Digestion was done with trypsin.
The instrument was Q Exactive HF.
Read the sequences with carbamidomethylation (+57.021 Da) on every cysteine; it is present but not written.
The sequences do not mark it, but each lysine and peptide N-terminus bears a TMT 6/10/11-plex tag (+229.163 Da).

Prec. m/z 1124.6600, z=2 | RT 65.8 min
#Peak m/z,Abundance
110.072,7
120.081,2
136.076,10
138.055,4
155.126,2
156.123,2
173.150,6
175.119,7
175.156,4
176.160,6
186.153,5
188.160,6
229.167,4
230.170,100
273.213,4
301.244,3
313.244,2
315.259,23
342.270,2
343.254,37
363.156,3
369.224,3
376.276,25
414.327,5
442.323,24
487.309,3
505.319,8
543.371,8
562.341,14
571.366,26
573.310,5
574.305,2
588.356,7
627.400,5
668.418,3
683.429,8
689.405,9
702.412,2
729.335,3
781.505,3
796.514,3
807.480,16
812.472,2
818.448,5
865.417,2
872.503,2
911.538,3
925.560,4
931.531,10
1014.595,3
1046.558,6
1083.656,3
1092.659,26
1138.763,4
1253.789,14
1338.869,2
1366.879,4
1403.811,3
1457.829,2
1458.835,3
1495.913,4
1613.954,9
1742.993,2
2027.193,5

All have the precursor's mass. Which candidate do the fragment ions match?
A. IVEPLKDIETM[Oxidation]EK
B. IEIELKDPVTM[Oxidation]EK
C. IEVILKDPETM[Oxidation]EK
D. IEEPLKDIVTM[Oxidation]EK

The answer is A, IVEPLKDIETM[Oxidation]EK. Matched fragment ions of the b and y series: 13 for A, 5 for B, 7 for C and 5 for D.

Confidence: 0.99
Annotated peaks: 230.170 is cleaved tag | 315.259 is a1 | 343.254 is b1 | 376.276 is y1 | 414.327 is a2 | 442.323 is b2 | 487.309 is y2-H2O | 505.319 is y2 | 543.371 is a3 | 571.366 is b3 | 588.356 is y3-CH4SO | 627.400 is b7++ | 668.418 is b4 | 683.429 is PLKD internal | 689.405 is y4-CH4SO | 781.505 is b5 | 796.514 is PLKDI internal | 818.448 is y5-CH4SO | 865.417 is y5-NH3 | 872.503 is b11++ | 925.560 is PLKDIE internal | 931.531 is y6-CH4SO | 1046.558 is y7-CH4SO | 1092.659 is prec-CH4SO++ | 1138.763 is b6 | 1253.789 is b7 | 1338.869 is a8 | 1366.879 is b8 | 1403.811 is y8-CH4SO | 1495.913 is b9 | 1613.954 is y10-CH4SO | 1742.993 is y11-CH4SO